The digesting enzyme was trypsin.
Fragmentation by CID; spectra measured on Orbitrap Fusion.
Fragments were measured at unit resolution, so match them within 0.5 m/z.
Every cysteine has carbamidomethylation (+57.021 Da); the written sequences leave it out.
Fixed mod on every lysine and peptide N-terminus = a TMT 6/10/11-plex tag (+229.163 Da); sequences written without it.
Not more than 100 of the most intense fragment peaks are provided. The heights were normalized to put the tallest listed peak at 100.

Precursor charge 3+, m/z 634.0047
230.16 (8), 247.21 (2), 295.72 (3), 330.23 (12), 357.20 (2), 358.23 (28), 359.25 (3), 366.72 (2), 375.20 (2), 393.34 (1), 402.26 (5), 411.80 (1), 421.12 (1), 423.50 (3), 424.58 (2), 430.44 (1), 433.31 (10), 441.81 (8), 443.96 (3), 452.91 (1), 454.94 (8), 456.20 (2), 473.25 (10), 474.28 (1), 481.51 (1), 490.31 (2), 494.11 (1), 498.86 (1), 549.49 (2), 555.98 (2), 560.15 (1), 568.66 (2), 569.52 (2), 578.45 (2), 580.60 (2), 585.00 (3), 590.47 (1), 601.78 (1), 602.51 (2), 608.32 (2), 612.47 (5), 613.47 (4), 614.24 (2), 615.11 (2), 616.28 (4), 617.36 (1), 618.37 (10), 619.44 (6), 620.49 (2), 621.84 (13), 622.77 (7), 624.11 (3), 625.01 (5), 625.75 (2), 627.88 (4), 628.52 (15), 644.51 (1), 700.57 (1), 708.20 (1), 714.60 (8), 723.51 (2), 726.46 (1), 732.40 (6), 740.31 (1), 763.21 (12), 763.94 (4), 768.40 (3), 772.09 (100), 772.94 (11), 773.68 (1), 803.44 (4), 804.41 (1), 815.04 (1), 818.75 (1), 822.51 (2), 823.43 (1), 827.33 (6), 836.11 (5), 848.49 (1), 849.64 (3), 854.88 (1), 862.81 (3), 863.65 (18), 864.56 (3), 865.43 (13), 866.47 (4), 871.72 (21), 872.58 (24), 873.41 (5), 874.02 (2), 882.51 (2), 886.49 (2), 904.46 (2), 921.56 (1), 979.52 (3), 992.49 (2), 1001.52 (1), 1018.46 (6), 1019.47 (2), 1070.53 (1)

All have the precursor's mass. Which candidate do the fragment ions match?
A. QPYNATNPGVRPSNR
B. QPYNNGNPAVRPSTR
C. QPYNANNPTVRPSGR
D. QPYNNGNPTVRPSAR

It's A: QPYNATNPGVRPSNR.

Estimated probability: 99%
Matched peaks: 473.25 -> y4, 441.81 -> y8++, 585.00 -> y11++, 723.51 -> y13++, 772.09 -> y14++, 358.23 -> b1, 618.37 -> b3, 732.40 -> b4, 803.44 -> b5, 904.46 -> b6, 1018.46 -> b7, 763.21 -> b12++, 863.65 -> b14++, 768.40 -> y7-NH3, 865.43 -> y8-NH3, 979.52 -> y9-NH3, 330.23 -> a1, 714.60 -> b11++ or y13-H2O++, 474.28 -> y4 13C, 804.41 -> b5 13C, 866.47 -> y8-NH3 13C, 1019.47 -> b7 13C